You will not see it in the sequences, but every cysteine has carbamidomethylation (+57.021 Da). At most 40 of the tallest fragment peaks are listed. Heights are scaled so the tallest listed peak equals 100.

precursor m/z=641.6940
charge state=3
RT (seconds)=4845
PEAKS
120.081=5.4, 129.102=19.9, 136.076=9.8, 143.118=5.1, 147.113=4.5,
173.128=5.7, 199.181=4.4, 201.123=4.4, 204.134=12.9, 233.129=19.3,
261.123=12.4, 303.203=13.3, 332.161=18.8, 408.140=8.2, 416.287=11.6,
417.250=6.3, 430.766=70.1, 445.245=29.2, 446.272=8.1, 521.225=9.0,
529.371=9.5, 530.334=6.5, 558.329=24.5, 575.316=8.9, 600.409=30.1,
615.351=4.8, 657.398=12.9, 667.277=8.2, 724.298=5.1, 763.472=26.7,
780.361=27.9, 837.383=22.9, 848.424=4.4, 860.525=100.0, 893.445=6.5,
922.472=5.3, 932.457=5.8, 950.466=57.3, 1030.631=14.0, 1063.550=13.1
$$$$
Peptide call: MKDYELIGLPYALIVGK
Confidence: 0.99
Close rivals: none
Chemical formula: C91H147N19O24S
Theoretical neutral mass: 1922.0587 Da
Precursor mass error: +0.8 ppm
Protein's organism: Sulfurospirillum multivorans
Fragment assignments: 860.525: y8+, 430.766: y8++, 950.466: b8+, 600.409: y6+, 445.245: internal LPYA, 780.361: b6+, 763.472: y7+, 558.329: internal PYALI, 129.102: y1-H2O+, 233.129: internal PY-CO, 332.161: internal PYA, 1030.631: y10+, 303.203: y3+, 1063.550: b9+, 204.134: y2+, 657.398: internal PYALIV, 261.123: internal PY, 416.287: y4+, 136.076: immonium Y, 529.371: y5+, 521.225: internal DYEL, 408.140: internal DYE, 667.277: b5+, 893.445: b7+, 932.457: b8-H2O+, 922.472: a8+, 147.113: y1+

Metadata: Species in the dataset: Sulfurospirillum multivorans and Sulfurospirillum cavolei NBRC 109482. The sample: material: cells; extract: crude extract, short SDS gel cleanup. Digestion protease: trypsin. Mass spectrometer: Orbitrap Fusion. Fragmentation method: HCD.